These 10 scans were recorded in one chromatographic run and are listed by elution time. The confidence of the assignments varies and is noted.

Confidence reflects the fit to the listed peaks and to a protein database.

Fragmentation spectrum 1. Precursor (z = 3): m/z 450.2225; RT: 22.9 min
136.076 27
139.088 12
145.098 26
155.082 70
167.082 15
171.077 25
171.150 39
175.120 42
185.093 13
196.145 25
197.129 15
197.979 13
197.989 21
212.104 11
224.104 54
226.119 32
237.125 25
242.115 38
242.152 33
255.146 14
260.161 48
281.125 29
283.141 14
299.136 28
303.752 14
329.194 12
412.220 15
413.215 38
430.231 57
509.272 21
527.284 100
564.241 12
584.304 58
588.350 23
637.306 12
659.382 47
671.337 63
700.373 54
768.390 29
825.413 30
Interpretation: GPSGPQGPSGPP[+15.9949]GP[+15.9949]K
Confidence in the match: 75%
Other candidates: nothing close
Explained peaks:
155.082	b2
167.082	int. PS-H2O
171.077	int. P[+15.9949]G
185.093	int. PS
224.104	b3-H2O
226.119	int. PQ
242.115	b3
242.152	y2-H2O
260.161	y2
281.125	b4-H2O
283.141	int. GPQ
299.136	b4
412.220	y4-H2O
430.231	y4
527.284	y5
564.241	b7-NH3
584.304	y6
671.337	y7
768.390	y8
825.413	y9

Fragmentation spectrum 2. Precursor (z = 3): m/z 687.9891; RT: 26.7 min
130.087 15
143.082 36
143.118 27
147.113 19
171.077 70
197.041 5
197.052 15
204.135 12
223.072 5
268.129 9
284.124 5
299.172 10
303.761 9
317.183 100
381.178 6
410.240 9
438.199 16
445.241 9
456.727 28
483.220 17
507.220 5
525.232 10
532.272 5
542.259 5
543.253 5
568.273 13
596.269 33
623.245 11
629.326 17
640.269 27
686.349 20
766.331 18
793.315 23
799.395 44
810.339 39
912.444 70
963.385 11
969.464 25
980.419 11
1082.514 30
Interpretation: GLP[+15.9949]GPP[+15.9949]GSNGNP[+15.9949]GP[+15.9949]P[+15.9949]GPSGAP[+15.9949]GK
Confidence in the match: 55%
Other candidates: nothing close
Explained peaks:
130.087	y1-NH3
143.082	int. P[+15.9949]G-CO
143.118	a2
147.113	y1
171.077	int. P[+15.9949]G
204.135	y2
268.129	int. P[+15.9949]GP
284.124	int. P[+15.9949]GP[+15.9949]
299.172	y3-H2O
317.183	y3
381.178	int. P[+15.9949]GPP[+15.9949]
438.199	int. P[+15.9949]GPP[+15.9949]G
445.241	y5
456.727	y10 2+
483.220	int. P[+15.9949]GPSGA
525.232	int. P[+15.9949]GPP[+15.9949]GS
532.272	y6
629.326	y7
686.349	y8
799.395	y9
912.444	y10
969.464	y11
1082.514	y12

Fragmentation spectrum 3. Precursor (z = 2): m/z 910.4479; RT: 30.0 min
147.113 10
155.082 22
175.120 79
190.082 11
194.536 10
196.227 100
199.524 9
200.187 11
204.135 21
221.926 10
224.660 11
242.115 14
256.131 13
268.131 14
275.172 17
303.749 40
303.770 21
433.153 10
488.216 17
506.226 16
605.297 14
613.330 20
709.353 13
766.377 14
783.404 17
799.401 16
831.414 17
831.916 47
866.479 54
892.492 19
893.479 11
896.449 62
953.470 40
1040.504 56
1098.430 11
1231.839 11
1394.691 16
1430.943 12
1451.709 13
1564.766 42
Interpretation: TGPP[+15.9949]GPSGISGP[+15.9949]P[+15.9949]GPP[+15.9949]GAAGK
Confidence in the match: 70%
Other candidates: nothing close
Explained peaks:
147.113	y1
204.135	y2
242.115	int. GPS
256.131	b3
268.131	int. GPP[+15.9949]
275.172	y3
613.330	y7
766.377	y9-NH3
783.404	y9
831.414	y19 2+
896.449	y10
953.470	y11
1040.504	y12
1394.691	y16
1451.709	y17
1564.766	y18

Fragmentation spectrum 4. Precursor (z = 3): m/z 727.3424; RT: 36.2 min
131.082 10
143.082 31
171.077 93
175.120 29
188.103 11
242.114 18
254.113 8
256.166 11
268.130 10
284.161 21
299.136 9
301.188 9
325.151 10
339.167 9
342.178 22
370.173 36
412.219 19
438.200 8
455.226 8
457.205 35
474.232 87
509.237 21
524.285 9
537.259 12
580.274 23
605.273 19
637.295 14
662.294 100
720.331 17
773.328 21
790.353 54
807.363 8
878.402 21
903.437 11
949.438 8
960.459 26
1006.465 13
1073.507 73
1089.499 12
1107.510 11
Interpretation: GP[+15.9949]AGAP[+15.9949]GPP[+15.9949]GAAGTP[+15.9949]GLQGMP[+15.9949]GER
Confidence in the match: 65%
Other candidates: nothing close
Explained peaks:
143.082	a2
171.077	b2
175.120	y1
242.114	b3
268.130	int. P[+15.9949]GP
284.161	int. P[+15.9949]GL
299.136	b4
325.151	int. GPP[+15.9949]G
339.167	int. AP[+15.9949]GP
342.178	a5
370.173	b5
412.219	int. P[+15.9949]GLQ
438.200	int. P[+15.9949]GPP[+15.9949]G
457.205	y4-NH3
474.232	y4
509.237	int. P[+15.9949]GPP[+15.9949]GA
537.259	y10 2+
605.273	y5
637.295	b8
662.294	y6
773.328	y7-NH3
790.353	y7
807.363	b10
878.402	b11
903.437	y8
949.438	b12
960.459	y9
1006.465	b13
1073.507	y10
1089.499	b14-H2O
1107.510	b14

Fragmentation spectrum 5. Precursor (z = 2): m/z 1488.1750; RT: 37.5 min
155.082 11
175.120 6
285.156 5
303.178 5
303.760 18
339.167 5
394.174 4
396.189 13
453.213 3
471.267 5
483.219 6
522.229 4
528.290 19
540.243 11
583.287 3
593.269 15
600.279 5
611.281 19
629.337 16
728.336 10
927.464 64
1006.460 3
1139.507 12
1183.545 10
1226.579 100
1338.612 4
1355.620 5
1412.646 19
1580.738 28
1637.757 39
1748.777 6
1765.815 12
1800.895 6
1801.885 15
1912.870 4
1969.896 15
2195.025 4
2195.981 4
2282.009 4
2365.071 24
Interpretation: GPP[+15.9949]GASGAP[+15.9949]GPQGFQGPAGEP[+15.9949]GEP[+15.9949]GQTGPAGAR
Confidence in the match: 35%
Other candidates: nothing close
Explained peaks:
155.082	b2
175.120	y1
303.178	y3
339.167	int. PP[+15.9949]GA
396.189	b5
453.213	int. P[+15.9949]GPQG
471.267	y5
483.219	b6
522.229	b7-H2O
528.290	y6
540.243	b7
583.287	a8
593.269	b8-H2O
600.279	int. P[+15.9949]GPQGF
611.281	b8
629.337	y7
927.464	y10
1006.460	b12
1226.579	y13
1338.612	b15
1355.620	y14
1412.646	y15
1580.738	y17
1637.757	y18
1748.777	y19-NH3
1765.815	y19
1912.870	y20
1969.896	y21
2195.025	y23
2365.071	y25

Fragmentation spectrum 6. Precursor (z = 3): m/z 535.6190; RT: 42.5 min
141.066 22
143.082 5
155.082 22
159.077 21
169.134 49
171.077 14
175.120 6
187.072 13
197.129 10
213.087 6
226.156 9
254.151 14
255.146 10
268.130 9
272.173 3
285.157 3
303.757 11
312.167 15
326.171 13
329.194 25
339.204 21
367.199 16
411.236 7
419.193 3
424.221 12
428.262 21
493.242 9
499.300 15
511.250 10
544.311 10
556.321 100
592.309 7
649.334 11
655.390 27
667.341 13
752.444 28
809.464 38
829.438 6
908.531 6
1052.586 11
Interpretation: GEP[+15.9949]GPVGSVGPVGAVGPR
Confidence in the match: 70%
Other candidates: GEPGP[+15.9949]VGSVGPVGAVGPR (confidence 5%)
Localization is not certain.
Explained peaks for the leading candidate:
143.082	int. P[+15.9949]G-CO
155.082	int. GP
159.077	a2
169.134	int. PV-CO
171.077	int. P[+15.9949]G
175.120	y1
187.072	b2
197.129	int. PV
254.151	int. GPV
255.146	y2-NH3
268.130	int. P[+15.9949]GP
272.173	y2
285.157	int. GAVG
312.167	y3-NH3
329.194	y3
367.199	int. P[+15.9949]GPV
411.236	y4-NH3
424.221	int. P[+15.9949]GPVG
428.262	y4
499.300	y5
511.250	int. P[+15.9949]GPVGS
556.321	y6
655.390	y7
752.444	y8
809.464	y9
908.531	y10
1052.586	y12

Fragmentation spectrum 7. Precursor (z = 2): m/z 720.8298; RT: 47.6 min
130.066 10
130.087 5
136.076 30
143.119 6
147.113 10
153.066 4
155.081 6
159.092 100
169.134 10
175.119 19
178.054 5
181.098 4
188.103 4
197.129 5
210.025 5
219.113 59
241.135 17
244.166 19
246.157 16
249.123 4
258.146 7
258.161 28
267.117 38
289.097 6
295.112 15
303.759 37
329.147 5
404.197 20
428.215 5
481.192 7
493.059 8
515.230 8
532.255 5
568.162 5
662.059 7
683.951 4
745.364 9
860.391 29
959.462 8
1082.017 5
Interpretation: YMWVDNVQC[+57.0215]PK picked at isotope +1
Confidence in the match: 99%
Other candidates: nothing close
Intensity explained: 54%
Cleavages seen: 8 of 10
Explained peaks:
130.087	y1-NH3
136.076	immonium Y
147.113	y1
159.092	immonium W
244.166	y2
267.117	a2
289.097	int. QC[+57.0215]
295.112	b2
329.147	int. VDN
404.197	y3
428.215	int. VDNV
481.192	b3
515.230	y4-NH3
532.255	y4
745.364	y6
860.391	y7
959.462	y8

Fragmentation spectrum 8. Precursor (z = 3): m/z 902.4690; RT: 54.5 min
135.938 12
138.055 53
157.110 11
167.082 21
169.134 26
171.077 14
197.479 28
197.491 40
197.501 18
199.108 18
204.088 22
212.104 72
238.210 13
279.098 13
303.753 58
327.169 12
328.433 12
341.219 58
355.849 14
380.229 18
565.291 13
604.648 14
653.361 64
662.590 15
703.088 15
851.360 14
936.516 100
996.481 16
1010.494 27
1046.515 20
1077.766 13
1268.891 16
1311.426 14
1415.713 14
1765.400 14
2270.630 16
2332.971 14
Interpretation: YDIPATAATATSPTPNPVPSVPTNPPK picked at isotope +1
Confidence in the match: 60%
Other candidates: nothing close
Explained peaks:
279.098	b2
341.219	y3
653.361	y6
936.516	y9

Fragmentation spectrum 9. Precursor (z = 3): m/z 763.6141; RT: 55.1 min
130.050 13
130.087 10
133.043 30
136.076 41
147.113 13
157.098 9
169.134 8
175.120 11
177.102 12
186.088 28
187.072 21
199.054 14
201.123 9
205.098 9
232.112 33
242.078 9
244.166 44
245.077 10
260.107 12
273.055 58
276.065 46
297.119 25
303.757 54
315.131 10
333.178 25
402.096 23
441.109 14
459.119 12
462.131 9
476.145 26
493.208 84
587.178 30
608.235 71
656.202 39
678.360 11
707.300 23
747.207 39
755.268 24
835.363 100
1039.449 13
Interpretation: C[+39.9949]EEGQC[+57.0215]VC[+57.0215]DEGFAGVDC[+57.0215]GEK
Confidence in the match: 75%
Other candidates: nothing close
Explained peaks:
130.087	y1-NH3
133.043	immonium C(cam)
147.113	y1
157.098	int. GV
177.102	int. GF-CO
186.088	int. GQ
187.072	int. EG
205.098	int. GF
232.112	int. C[+57.0215]V-CO
245.077	int. DE
260.107	int. C[+57.0215]V
273.055	b2
276.065	int. C[+57.0215]D
297.119	int. EGQ-H2O
315.131	int. EGQ
333.178	y3
402.096	b3
441.109	b4-H2O
459.119	b4
462.131	int. C[+57.0215]DEG
493.208	y4
587.178	b5
608.235	y5
707.300	y6
747.207	b6
835.363	y8
1039.449	y10

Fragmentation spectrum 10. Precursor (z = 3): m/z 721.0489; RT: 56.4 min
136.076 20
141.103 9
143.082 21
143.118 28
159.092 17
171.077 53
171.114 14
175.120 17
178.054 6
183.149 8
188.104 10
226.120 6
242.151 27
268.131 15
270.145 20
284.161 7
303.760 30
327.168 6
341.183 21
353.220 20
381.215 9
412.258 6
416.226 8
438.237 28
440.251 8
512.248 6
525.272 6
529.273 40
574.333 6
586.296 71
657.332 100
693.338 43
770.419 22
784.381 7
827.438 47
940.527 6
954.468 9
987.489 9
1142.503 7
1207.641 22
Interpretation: GLP[+15.9949]GVAGSLGEP[+15.9949]GPLGIAGP[+15.9949]P[+15.9949]GAR
Confidence in the match: 70%
Other candidates: nothing close
Explained peaks:
143.082	int. P[+15.9949]G-CO
143.118	a2
171.077	int. P[+15.9949]G
171.114	b2
175.120	y1
242.151	int. GIA
268.131	int. P[+15.9949]GP
270.145	int. P[+15.9949]GV
284.161	b3
341.183	b4
381.215	int. P[+15.9949]GPL
412.258	a5
416.226	y4
438.237	int. P[+15.9949]GPLG
440.251	b5
512.248	y5-NH3
529.273	y5
586.296	y6
657.332	y7
770.419	y8
827.438	y9
940.527	y10
1207.641	y13

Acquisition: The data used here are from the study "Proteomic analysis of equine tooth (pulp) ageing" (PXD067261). The sample was taken from Equus caballus. Experimental condition: material: dental pulp of cheek tooth; extract: guanidine hydrochloride extract. Proteins were digested with trypsin. Data acquired on Q Exactive HF.